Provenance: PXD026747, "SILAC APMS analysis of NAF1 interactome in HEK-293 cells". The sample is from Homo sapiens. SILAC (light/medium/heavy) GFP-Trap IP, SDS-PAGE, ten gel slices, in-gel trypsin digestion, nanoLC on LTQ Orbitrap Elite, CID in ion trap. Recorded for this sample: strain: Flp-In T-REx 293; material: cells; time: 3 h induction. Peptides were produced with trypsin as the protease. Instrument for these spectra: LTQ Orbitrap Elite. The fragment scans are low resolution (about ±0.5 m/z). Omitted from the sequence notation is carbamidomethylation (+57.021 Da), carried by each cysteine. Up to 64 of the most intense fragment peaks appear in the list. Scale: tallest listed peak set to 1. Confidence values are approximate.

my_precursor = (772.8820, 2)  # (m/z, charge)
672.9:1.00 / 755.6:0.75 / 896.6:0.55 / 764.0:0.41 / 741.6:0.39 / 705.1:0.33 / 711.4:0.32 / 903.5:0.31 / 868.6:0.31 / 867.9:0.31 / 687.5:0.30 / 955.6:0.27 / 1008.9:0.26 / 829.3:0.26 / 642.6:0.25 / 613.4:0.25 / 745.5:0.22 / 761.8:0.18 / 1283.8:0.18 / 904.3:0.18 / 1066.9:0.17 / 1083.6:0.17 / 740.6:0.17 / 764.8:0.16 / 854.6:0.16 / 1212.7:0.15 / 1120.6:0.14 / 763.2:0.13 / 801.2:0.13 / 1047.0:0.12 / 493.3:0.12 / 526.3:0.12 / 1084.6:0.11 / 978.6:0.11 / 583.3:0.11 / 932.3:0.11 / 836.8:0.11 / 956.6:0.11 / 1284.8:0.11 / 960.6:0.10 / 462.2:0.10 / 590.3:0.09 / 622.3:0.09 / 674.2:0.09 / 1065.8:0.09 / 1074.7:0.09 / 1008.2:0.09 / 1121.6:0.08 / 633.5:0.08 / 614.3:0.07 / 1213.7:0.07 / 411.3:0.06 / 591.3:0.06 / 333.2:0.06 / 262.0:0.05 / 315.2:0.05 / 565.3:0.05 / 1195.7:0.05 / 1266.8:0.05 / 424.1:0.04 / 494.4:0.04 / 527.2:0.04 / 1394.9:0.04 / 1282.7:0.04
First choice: CTAEQTLQSDFLK[Label:2H(4)]
Estimated probability: 0.99
Also possible: n/a
Mods: a SILAC label on K13
Formula: C65H101[2H]4N17O24S
Calculated mass: 1543.7490 Da
Explained intensity: 30%
Protein match: Cyclin-dependent kinase 12 (CDK12, Q9NYV4)
Position in protein: 1009-1021
Protein's organism: Homo sapiens
Observed mass: 1543.749 Da
Order not fixed by the main ion series: C1-T2, F11-K13
Peak assignments: 764.0 precursor-H2O^2, 741.6 y6, 955.6 y8, 642.6 y11^2, 613.4 y5, 1283.8 y11, 1083.6 y9, 854.6 y7, 1212.7 y10, 526.3 y4, 1084.6 y9 isotope, 956.6 y8 isotope, 1284.8 y11 isotope, 462.2 b4, 590.3 b5, 633.5 y11-H2O^2, 614.3 y5 isotope, 1213.7 y10 isotope, 411.3 y3, 333.2 b3, 315.2 b3-H2O, 1195.7 y10-NH3, 1266.8 y11-NH3, 527.2 y4 isotope